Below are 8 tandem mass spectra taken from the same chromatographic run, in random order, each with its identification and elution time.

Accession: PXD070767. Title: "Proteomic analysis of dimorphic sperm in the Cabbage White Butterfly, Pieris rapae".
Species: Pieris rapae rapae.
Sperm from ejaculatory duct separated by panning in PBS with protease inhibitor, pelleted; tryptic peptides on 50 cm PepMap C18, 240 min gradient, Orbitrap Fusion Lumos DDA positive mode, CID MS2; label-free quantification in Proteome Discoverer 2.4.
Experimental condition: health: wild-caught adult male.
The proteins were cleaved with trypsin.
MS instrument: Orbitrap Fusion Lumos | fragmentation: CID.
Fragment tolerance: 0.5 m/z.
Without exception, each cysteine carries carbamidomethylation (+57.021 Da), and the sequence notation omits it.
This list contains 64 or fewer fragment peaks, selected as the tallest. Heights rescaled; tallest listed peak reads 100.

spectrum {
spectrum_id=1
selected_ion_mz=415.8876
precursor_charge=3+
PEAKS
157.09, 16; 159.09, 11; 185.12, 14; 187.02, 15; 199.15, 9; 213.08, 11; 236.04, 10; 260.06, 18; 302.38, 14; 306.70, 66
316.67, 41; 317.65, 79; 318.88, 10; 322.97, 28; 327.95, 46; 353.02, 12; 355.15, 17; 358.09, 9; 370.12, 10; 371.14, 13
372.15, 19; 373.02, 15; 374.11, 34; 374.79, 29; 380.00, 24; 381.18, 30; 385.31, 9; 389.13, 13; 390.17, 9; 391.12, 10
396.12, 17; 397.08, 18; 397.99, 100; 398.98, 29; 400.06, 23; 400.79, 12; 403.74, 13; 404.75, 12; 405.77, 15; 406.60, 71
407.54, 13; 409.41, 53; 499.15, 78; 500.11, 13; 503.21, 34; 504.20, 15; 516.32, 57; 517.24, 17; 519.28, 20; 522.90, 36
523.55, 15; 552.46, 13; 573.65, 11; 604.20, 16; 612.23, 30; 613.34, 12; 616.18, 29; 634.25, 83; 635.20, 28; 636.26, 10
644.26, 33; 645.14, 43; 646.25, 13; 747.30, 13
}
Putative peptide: AAQEVLMENIK
How sure: 0.99
What each peak is: {"y2": 260.06, "b6++": 306.70, "y5++": 317.65, "b7++ or a4": 372.15, "y3": 374.11, "b5": 499.15, "b5 isotope": 500.11, "y4": 503.21, "y4 isotope": 504.20, "y9++": 552.46, "b6": 612.23, "b6 isotope": 613.34, "y5": 634.25, "y5 isotope": 635.20, "y6": 747.30}
Retention time: 58.7 min

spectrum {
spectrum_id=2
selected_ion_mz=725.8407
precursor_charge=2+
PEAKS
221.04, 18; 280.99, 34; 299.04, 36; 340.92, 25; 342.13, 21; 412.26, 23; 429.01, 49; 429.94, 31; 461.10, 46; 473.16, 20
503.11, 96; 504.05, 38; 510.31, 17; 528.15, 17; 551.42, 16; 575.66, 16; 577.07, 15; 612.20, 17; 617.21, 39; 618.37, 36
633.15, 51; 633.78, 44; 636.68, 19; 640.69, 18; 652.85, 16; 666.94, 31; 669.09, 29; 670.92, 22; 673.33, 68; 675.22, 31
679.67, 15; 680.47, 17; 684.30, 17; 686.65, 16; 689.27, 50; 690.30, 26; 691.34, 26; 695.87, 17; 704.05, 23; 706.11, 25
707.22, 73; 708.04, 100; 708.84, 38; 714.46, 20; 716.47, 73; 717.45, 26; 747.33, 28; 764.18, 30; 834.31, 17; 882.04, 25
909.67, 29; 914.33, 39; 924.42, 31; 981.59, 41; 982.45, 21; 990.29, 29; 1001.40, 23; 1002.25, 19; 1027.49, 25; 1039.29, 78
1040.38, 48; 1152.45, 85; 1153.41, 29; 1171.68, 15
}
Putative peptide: NALLDCFGVDGNR
How sure: 0.99
What each peak is: {"b3-H2O": 280.99, "b3": 299.04, "b4": 412.26, "y4": 461.10, "b5-NH3": 510.31, "y6": 617.21, "y11++": 633.15, "p-H2O++": 716.47, "y7": 764.18, "b7": 834.31, "y8": 924.42, "b9": 990.29, "y9": 1039.29, "y9 isotope": 1040.38, "y10": 1152.45, "y10 isotope": 1153.41}
Retention time: 73.0 min

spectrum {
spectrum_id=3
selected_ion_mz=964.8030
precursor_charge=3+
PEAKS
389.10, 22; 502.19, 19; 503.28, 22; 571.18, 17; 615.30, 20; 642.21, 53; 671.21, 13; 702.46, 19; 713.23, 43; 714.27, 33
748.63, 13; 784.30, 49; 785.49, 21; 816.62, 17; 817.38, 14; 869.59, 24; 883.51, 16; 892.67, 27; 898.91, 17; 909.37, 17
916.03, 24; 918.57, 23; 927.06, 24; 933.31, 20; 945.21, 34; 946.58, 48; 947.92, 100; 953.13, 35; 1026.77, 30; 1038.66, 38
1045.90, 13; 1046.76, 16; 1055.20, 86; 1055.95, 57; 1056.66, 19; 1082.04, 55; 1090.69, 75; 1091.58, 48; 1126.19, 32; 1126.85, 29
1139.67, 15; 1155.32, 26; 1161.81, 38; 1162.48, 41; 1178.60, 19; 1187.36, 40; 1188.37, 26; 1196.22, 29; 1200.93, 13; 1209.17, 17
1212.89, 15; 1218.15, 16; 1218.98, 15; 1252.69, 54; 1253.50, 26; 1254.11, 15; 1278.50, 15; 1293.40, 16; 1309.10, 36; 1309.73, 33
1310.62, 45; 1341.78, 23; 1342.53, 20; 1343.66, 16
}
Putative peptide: ADAEALAAAGEGQWGTDESVFNSILITR
How sure: 0.99
What each peak is: {"y3": 389.10, "y4": 502.19, "b6": 571.18, "y5": 615.30, "b7": 642.21, "b14++": 671.21, "y6": 702.46, "b8": 713.23, "b9": 784.30, "b9 isotope": 785.49, "y7": 816.62, "y15++": 869.59, "b19++": 916.03, "y16++": 933.31, "y18++": 1026.77, "b21++": 1038.66, "y19++": 1055.20, "y20++": 1090.69, "y21++": 1126.19, "b23++": 1139.67, "b13": 1155.32, "y22++": 1161.81, "b24++": 1196.22, "y23-H2O++": 1209.17, "y23++": 1218.15, "b25++": 1252.69, "y24++": 1254.11, "y11": 1278.50, "b26++": 1309.10}
Retention time: 102.8 min

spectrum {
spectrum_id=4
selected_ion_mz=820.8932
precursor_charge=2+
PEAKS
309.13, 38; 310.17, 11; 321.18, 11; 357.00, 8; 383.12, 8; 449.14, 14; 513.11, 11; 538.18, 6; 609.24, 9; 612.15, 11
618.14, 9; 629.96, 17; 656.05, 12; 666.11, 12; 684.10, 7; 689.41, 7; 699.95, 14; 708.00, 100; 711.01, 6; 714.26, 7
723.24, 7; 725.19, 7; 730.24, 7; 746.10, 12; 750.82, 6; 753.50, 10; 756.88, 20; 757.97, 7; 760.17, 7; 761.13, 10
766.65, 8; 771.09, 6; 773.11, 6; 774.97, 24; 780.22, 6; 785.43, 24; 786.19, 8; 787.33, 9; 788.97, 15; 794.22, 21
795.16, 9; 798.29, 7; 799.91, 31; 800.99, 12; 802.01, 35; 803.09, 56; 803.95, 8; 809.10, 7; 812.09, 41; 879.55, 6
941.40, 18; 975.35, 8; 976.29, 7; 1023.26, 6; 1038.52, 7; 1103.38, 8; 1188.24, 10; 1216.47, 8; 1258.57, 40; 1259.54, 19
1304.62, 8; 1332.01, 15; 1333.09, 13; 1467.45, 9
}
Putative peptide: [-17.0265]-QDRPGYFQQLSYR
How sure: 0.99
What each peak is: {"b3": 383.12, "y4": 538.18, "y10++": 629.96, "y5": 666.11, "b6": 699.95, "y11++": 708.00, "y6": 794.22, "y6 isotope": 795.16, "p-H2O++": 812.09, "y7": 941.40, "b8": 975.35, "b9": 1103.38, "b10": 1216.47, "y10": 1258.57, "y10 isotope": 1259.54}
Retention time: 67.2 min

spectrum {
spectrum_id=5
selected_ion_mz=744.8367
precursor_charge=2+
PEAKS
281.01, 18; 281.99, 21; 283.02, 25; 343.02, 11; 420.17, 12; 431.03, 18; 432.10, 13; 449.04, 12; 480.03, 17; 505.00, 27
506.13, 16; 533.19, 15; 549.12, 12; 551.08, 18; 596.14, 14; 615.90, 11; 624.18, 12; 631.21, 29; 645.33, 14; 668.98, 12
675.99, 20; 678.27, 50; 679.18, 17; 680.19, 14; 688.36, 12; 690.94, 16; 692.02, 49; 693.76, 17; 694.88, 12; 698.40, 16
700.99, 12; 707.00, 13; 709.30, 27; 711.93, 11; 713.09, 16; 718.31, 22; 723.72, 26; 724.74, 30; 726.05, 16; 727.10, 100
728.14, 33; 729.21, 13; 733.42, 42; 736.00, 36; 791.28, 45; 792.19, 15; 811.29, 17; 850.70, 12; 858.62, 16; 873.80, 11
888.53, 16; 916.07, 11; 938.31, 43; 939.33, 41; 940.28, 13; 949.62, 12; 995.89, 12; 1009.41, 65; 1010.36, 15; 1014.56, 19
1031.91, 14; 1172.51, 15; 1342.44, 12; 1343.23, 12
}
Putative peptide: SDGGYAFIEECIK
How sure: 0.99
What each peak is: {"y3": 420.17, "b5": 480.03, "b6-H2O": 533.19, "y4": 549.12, "b6": 551.08, "y5": 678.27, "y5 isotope": 679.18, "p-H2O++": 736.00, "y6": 791.28, "y6 isotope": 792.19, "b8": 811.29, "y7": 938.31, "y8": 1009.41, "y8 isotope": 1010.36, "y9": 1172.51, "b12": 1342.44}
Retention time: 73.1 min

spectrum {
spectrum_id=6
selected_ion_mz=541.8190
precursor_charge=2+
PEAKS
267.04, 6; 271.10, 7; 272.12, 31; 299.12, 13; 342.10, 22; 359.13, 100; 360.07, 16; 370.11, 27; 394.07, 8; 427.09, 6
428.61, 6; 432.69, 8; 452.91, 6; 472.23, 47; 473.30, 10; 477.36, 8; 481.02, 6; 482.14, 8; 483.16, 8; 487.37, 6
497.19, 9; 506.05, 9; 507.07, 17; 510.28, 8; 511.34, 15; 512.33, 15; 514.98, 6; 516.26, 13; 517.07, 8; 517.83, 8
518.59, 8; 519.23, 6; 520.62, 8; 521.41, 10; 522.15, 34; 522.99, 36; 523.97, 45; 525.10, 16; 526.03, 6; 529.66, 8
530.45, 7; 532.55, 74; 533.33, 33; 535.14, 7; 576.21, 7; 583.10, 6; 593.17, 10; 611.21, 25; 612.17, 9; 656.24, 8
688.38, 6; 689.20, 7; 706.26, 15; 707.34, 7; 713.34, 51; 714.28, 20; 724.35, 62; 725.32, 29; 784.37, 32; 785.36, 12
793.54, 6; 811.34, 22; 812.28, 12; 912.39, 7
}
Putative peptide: GLGAAGLALSPR
How sure: 0.99
What each peak is: {"a4": 271.10, "y2": 272.12, "b4": 299.12, "a5 or y3-NH3": 342.10, "y3": 359.13, "y3 isotope": 360.07, "b5": 370.11, "b6": 427.09, "y4": 472.23, "y4 isotope": 473.30, "p-H2O++": 532.55, "b8-H2O": 593.17, "b8": 611.21, "b8 isotope": 612.17, "y6": 656.24, "b9-H2O": 706.26, "b9-H2O isotope": 707.34, "y7": 713.34, "y7 isotope": 714.28, "b9": 724.35, "b9 isotope": 725.32, "y8": 784.37, "y8 isotope": 785.36, "b10": 811.34, "b10 isotope": 812.28, "y10": 912.39}
Retention time: 62.7 min

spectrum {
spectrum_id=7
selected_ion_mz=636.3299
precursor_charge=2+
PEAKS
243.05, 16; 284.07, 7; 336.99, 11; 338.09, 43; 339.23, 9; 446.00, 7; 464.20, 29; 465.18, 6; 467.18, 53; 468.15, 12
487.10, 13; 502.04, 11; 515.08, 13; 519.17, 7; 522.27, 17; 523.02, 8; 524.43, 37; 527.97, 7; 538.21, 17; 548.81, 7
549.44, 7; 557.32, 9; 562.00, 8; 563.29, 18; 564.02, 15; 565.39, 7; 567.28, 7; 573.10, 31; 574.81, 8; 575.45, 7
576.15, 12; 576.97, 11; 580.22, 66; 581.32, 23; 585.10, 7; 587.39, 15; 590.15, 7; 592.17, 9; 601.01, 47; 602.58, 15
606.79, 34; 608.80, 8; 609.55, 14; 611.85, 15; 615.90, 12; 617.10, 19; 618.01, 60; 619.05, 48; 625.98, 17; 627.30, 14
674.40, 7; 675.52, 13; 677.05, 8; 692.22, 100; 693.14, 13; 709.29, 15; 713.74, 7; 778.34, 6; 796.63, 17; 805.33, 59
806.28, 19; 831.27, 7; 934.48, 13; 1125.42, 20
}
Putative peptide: [-17.0265]-QLLEIEVEGMK
How sure: 0.99
What each peak is: {"b3": 338.09, "y4": 464.20, "y4 isotope": 465.18, "b4": 467.18, "b4 isotope": 468.15, "y9++": 524.43, "y5": 563.29, "b5": 580.22, "b5 isotope": 581.32, "p-H2O++": 627.30, "y6": 692.22, "y6 isotope": 693.14, "b6": 709.29, "y7": 805.33, "y7 isotope": 806.28, "y8": 934.48, "b10": 1125.42}
Retention time: 97.5 min

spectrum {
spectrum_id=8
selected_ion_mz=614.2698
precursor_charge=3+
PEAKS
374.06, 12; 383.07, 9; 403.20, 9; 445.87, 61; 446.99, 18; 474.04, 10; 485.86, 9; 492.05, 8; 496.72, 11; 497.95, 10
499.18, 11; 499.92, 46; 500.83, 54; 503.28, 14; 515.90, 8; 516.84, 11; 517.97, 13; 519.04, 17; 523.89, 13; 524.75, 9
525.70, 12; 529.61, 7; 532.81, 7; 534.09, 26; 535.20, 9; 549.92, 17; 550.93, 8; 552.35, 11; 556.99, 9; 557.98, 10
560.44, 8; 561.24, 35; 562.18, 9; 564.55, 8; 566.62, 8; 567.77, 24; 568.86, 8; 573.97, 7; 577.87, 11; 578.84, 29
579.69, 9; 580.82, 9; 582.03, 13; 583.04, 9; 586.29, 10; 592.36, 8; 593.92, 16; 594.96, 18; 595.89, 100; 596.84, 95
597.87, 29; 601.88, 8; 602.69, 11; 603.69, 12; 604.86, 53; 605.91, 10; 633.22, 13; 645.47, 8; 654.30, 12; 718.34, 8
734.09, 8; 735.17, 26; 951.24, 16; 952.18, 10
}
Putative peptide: KDFQSTEDPCVCGAAR
How sure: 0.99
What each peak is: {"y4": 374.06, "y8++": 445.87, "y9++": 503.28, "b4": 519.04, "y5": 534.09, "y5 isotope": 535.20, "y10++": 567.77, "b10-H2O++": 595.89, "b10++": 604.86, "y6": 633.22, "b11++": 654.30, "b12++": 734.09, "b8": 951.24, "b8 isotope": 952.18}
Retention time: 40.5 min